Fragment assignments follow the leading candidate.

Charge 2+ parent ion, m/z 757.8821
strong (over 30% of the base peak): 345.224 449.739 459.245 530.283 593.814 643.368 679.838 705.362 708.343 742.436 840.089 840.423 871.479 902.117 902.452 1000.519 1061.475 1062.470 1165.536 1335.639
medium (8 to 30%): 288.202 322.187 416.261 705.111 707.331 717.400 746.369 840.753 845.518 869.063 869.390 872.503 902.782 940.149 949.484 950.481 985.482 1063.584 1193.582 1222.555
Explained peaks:
m/z 322.19: y2 +FR
m/z 459.25: y3 +H
m/z 530.28: y4 +A
m/z 643.37: y5 +L
m/z 742.44: y6 +V
m/z 871.48: y7 +E
m/z 1000.52: y8 +E
m/z 593.81: y10^2 +SV
m/z 679.84: y12^2 +GD
m/z 708.34: y13^2 +G
m/z 985.48: b10
m/z 1193.58: b12 +AH
Leading candidate: VGGDSVEEVLAHFR (0.99)
Modifications: none; Molecular formula: C66H103N19O22; Share of listed intensity explained: 45%; Bond coverage: 10 of 13; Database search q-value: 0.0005; Neutral mass: 1513.750 Da; Order not shown by the fragments: G3-D4, S5-V6, F13-R14

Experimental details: Peptides were produced with trypsin as the protease. Spectra were acquired by CID fragmentation; the instrument was LTQ Orbitrap Velos.